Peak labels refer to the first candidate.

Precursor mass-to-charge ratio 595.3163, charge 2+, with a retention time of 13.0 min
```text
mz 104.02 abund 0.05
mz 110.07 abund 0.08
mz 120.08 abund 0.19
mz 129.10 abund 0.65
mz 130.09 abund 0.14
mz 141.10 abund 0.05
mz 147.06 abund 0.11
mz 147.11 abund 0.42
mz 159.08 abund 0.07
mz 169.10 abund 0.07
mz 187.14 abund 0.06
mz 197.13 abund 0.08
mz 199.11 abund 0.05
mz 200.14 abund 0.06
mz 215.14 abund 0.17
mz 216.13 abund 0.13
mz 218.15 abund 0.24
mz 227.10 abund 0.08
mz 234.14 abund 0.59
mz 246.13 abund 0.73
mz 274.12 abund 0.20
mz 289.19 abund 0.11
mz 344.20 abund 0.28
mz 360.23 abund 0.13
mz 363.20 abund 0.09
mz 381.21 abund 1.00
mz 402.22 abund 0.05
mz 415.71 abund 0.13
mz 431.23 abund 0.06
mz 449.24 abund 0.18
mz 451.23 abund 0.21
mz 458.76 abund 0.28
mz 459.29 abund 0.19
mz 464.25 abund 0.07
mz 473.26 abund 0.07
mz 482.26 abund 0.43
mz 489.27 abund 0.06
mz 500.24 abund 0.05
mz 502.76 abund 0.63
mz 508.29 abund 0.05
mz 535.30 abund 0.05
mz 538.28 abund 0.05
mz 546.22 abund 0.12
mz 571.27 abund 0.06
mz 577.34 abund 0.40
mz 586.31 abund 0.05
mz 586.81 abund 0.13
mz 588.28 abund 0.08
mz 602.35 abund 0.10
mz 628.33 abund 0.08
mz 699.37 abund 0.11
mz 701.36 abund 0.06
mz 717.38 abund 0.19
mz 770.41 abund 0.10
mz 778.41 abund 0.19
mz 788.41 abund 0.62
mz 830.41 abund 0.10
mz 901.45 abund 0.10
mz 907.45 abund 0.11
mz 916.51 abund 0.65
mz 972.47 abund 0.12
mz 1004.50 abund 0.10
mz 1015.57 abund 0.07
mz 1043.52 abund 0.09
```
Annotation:
  129.10 y1-H2O
  130.09 y1-NH3
  147.06 a1
  147.11 y1
  200.14 y2-H2O
  218.15 y2
  246.13 a2
  274.12 b2
  289.19 y3
  360.23 y4
  402.22 b3
  415.71 b7++
  451.23 b8++
  458.76 y9++
  473.26 b4
  489.27 y5
  508.29 y10++
  586.31 p-H2O++
  586.81 p-NH3++
  588.28 b5
  602.35 y6
  699.37 y7-H2O
  701.36 b6
  717.38 y7
  770.41 y8-H2O
  788.41 y8
  830.41 b7
  901.45 b8
  916.51 y9
  972.47 b9
  1015.57 y10
  1043.52 b10
Call: C(pam)VKADIEAAAK
Match confidence: probable, 90%
PTMs: propionamide on C1
Precursor error: +0.7 ppm
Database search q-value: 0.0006
From protein: 2-isopropylmalate synthase (leuA, B2ULC1)
Position in protein: 76-86
Organism: Akkermansia muciniphila
Observed mass: 1188.618 Da

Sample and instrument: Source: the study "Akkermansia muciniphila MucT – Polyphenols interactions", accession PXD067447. The biological source of the sample is Akkermansia muciniphila ATCC BAA-835. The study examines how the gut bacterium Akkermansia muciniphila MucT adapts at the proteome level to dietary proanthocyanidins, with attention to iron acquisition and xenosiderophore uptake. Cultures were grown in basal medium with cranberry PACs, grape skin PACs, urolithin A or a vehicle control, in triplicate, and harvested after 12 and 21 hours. Conditions of this sample: strain: MucT (ATCC BAA-835); material: cells; medium: basal medium; treatment: vehicle control; time: 12 h. Proteolytic enzyme: trypsin. Setup: Orbitrap Exploris 480, HCD.